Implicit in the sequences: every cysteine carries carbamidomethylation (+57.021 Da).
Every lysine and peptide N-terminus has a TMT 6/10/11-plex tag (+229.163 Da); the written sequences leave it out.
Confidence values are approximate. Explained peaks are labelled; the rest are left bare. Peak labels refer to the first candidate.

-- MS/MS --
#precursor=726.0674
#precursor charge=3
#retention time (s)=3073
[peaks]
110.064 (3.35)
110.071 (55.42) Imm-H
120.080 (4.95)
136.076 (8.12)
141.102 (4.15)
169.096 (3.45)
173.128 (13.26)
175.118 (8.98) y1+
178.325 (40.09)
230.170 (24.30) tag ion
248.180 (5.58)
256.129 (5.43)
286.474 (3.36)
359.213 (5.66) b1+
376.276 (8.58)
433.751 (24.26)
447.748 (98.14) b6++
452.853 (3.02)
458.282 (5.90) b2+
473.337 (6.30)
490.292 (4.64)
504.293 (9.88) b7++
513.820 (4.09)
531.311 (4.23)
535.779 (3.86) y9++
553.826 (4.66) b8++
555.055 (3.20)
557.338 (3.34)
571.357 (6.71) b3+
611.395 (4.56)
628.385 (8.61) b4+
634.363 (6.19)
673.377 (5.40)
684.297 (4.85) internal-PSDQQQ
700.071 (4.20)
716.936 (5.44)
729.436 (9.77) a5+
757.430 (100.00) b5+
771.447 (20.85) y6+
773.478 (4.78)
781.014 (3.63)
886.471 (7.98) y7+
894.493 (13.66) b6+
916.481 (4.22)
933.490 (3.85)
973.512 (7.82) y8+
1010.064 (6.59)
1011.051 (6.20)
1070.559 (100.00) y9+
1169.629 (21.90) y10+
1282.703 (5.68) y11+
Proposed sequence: EVLGEHIVPSDQQQIVR
ID confidence: firm
Modifications: only the fixed ones; Elemental formula: C92[13C]4H159N26[15N]O30; Calculated monoisotopic mass: 2175.1851 Da; Intensity explained: 72%; Protein's organism: Homo sapiens; Observed mass: 2175.180 Da; Order not shown by the fragments: Q12-V16

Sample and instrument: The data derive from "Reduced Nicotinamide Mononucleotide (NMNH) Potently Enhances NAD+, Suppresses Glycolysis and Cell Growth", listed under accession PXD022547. The analysed material came from Homo sapiens. Recorded for this sample: material: cultured cells. Proteins were subjected to digestion with trypsin. Data were collected with HCD fragmentation on Orbitrap Fusion Lumos.